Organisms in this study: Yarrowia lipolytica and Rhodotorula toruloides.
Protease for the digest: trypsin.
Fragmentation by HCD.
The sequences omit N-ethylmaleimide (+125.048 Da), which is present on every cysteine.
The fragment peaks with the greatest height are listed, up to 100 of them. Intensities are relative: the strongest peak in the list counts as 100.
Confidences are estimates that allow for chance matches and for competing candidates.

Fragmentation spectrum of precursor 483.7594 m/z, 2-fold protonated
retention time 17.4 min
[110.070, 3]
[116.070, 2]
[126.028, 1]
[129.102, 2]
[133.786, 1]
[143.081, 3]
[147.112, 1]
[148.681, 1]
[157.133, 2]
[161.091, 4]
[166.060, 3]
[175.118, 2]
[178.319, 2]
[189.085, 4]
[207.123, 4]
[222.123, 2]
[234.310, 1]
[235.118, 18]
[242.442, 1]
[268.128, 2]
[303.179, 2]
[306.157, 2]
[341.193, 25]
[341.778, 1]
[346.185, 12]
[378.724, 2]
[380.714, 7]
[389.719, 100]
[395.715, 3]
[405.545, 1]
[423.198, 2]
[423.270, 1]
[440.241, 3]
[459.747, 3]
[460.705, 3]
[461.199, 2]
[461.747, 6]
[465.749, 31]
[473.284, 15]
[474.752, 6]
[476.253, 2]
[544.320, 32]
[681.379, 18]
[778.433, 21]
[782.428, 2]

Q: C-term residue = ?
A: Arginine (R)

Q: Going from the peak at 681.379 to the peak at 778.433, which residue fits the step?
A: Peak-to-peak difference 97.054; matches proline (P), residue mass 97.053.

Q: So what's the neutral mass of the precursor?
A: By the relation M = (m/z − 1.00728) × 2, M is 965.504 Da.

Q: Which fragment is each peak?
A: 175.118 y1 +R | 303.179 y3 +GA | 473.284 y5 +GL | 544.320 y6 +A | 681.379 y7 +H | 341.193 y7 2+ | 778.433 y8 +P | 389.719 y8 2+ | 440.241 y9 2+ +T | 189.085 b2 +ST | 423.198 b4 +PH | 268.128 b3-H2O | 161.091 a2 | 474.752 parent-H2O 2+ | 207.123 int(PH-CO) | 235.118 int(PH) | 306.157 int(PHA) | 110.070 immonium H

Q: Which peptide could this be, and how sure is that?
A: STPHAGLGAR
Match confidence: 99%

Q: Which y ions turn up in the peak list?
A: y1, y3, y5, y6, y7, y8 and y9.

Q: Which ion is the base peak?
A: m/z 389.719 = y8 2+; the last 8 residues (PHAGLGAR), charge 2+.